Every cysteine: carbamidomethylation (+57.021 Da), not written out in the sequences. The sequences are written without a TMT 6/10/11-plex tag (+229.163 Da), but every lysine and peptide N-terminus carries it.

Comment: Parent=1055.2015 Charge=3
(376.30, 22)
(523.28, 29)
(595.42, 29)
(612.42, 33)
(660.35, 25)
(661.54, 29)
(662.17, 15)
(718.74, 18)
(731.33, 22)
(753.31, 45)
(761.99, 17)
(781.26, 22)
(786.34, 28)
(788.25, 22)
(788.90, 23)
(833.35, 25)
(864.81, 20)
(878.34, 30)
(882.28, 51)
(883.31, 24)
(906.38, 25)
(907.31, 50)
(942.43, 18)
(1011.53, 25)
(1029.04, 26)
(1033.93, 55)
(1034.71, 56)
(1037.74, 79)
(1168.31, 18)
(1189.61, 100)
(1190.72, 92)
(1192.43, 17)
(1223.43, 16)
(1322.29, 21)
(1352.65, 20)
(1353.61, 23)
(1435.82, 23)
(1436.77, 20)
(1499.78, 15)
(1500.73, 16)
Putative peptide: HGEEVTPEDVLSAAM(ox)YPDVFAHFK
Match confidence: 99%
Elemental formula: C138[13C]8H217N31[15N]2O43S
Calculated mass: 3162.5738 Da
Matched intensity: 60%
Species: Homo sapiens
Precursor neutral mass: 3162.583 Da
Peaks accounted for:
  376.30 y1+
  523.28 y2+
  595.42 y8++
  612.42 b9++
  660.35 y3+
  662.17 b10++
  718.74 b11++
  731.33 y4+
  761.99 b12++
  781.26 b5+
  788.25 b13-H2O++
  833.35 b14++
  864.81 y13++
  878.34 y5+
  882.28 b6+
  883.31 b6+ iso1
  906.38 b15++
  1189.61 y8+
  1190.72 y8+ iso1
  1192.43 y19++
  1223.43 b9+
  1352.65 y9+
  1435.82 b11+
  1436.77 b11+ iso1
  1499.78 y10+
  1500.73 y10+ iso1

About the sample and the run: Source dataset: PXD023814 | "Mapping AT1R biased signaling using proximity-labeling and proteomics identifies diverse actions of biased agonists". The origin of the sample is Homo sapiens. Digest: trypsin. Frag. method: CID. Fragment m/z values are accurate only to about 0.5.